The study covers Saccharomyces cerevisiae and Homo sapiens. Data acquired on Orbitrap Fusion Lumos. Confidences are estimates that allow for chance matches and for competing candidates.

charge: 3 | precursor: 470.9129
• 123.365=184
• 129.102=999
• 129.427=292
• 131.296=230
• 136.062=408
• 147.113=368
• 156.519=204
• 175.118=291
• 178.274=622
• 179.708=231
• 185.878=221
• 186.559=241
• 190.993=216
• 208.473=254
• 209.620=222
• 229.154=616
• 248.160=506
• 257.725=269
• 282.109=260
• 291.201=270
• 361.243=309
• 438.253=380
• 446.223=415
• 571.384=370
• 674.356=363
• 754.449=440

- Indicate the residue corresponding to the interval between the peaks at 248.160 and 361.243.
  Difference 113.083, in line with leucine or isoleucine (L/I) (residue mass 113.084).

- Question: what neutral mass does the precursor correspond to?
  Computed: 1409.717 Da. Method: (m/z − 1.00728) × 3.

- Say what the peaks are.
  y1 +K	147.113
y2 +T	248.160
y3 +L	361.243
y5 +PL	571.384
b4	446.223
y1-18	129.102
y4-17(2+)	229.154
y7-98	754.449
precursor-98(3+)	438.253

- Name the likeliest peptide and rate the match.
  1. TKESLNS(+79.97)PLLTK (prob. 0.98)

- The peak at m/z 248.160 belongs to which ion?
  The peak at m/z 248.160 is y2: the last 2 residues (TK), charge 1+.

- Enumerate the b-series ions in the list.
  b4.

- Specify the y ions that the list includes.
  y1, y2, y3 and y5.

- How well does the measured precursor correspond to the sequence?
  The error is +0.1 ppm relative to the theoretical m/z of 470.9128.